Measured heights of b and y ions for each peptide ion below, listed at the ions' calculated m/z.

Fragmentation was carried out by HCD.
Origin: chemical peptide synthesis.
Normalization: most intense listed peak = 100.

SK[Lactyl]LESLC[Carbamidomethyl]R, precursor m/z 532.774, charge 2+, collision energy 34
175.119 [58] y1, 288.155 [100] b2, 401.239 [34] b3

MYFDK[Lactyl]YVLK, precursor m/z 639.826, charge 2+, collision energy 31
147.113 [35] y1, 260.197 [21] y2, 295.111 [37] b2, 359.265 [16] y3, 419.239 [1] y6^2, 442.180 [3] b3
492.774 [8] y7^2, 522.329 [16] y4, 557.206 [1] b4, 574.305 [2] y8^2, 722.445 [31] y5, 757.323 [1] b5
837.472 [47] y6, 920.386 [2] b6, 984.540 [100] y7, 1147.603 [26] y8

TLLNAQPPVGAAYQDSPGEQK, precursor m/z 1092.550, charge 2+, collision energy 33
147.113 [16] y1, 215.139 [72] b2, 275.171 [9] y2, 328.223 [20] b3, 442.266 [17] b4, 461.235 [10] y4
513.303 [41] b5, 558.288 [50] y5, 641.362 [12] b6, 645.320 [49] y6, 772.373 [36] y15^2, 1051.469 [20] y9
1122.506 [11] y10, 1446.686 [20] y14, 1543.739 [100] y15

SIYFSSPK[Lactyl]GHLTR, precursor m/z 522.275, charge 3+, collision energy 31
175.119 [35] y1, 201.123 [56] b2, 276.167 [21] y2, 364.187 [9] b3, 389.251 [7] y3, 440.754 [100] y7^2
484.270 [35] y8^2, 511.255 [2] b4, 526.310 [5] y4, 527.786 [32] y9^2, 583.331 [34] y5, 598.287 [1] b5
601.320 [26] y10^2, 682.852 [22] y11^2, 739.394 [1] y12^2, 782.372 [1] b7, 783.447 [8] y6, 880.500 [48] y7
967.532 [13] y8, 1054.564 [28] y9, 1201.632 [1] y10

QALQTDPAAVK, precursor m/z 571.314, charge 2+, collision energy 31
147.113 [54] y1, 200.103 [28] b2, 246.181 [22] y2, 313.187 [48] b3, 317.218 [6] y3, 388.255 [2] y4
415.224 [4] y8^2, 485.308 [100] y5, 600.335 [14] y6, 657.320 [3] b6, 701.383 [50] y7, 754.373 [2] b7
825.410 [5] b8, 829.441 [28] y8, 942.525 [20] y9, 1013.563 [6] y10

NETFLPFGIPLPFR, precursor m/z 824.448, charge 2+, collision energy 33
175.119 [5] y1, 244.093 [22] b2, 345.140 [11] b3, 419.240 [6] y3, 492.209 [2] b4, 605.293 [2] b5
629.377 [21] y5, 742.461 [2] y6, 799.482 [8] y7, 946.551 [3] y8, 1043.604 [100] y9, 1156.688 [14] y10
1303.756 [9] y11, 1404.804 [4] y12

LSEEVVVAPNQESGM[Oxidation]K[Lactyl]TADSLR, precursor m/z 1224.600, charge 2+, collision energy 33
175.119 [26] y1, 201.123 [17] b2, 288.203 [13] y2, 330.166 [24] b3, 375.235 [66] y3, 459.209 [47] b4
558.277 [43] b5, 561.299 [20] y5, 657.345 [36] b6, 662.347 [15] y6, 811.378 [20] y14^2, 846.896 [15] y15^2
1153.552 [17] y10, 1621.749 [100] y14, 1692.786 [66] y15, 1791.854 [22] y16

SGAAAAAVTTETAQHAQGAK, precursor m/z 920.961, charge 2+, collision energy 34
145.061 [4] b2, 147.113 [7] y1, 216.098 [23] b3, 275.171 [9] y3, 287.135 [30] b4, 358.172 [39] b5
403.230 [9] y4, 429.209 [42] b6, 474.267 [18] y5, 500.246 [39] b7, 599.315 [11] b8, 611.326 [29] y6
700.362 [4] b9, 739.385 [11] y7, 810.422 [10] y8, 813.416 [4] y17^2, 911.469 [20] y9, 1040.512 [18] y10
1141.560 [42] y11, 1242.607 [100] y12, 1341.676 [50] y13, 1412.713 [47] y14, 1483.750 [31] y15, 1554.787 [7] y16

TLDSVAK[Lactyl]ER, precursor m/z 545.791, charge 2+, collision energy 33
175.119 [15] y1, 215.139 [21] b2, 288.161 [1] y4^2, 304.162 [3] y2, 330.166 [17] b3, 337.695 [1] y5^2
381.211 [1] y6^2, 417.198 [3] b4, 504.278 [8] y3, 575.315 [37] y4, 674.383 [12] y5, 761.415 [66] y6
876.442 [100] y7, 989.526 [3] y8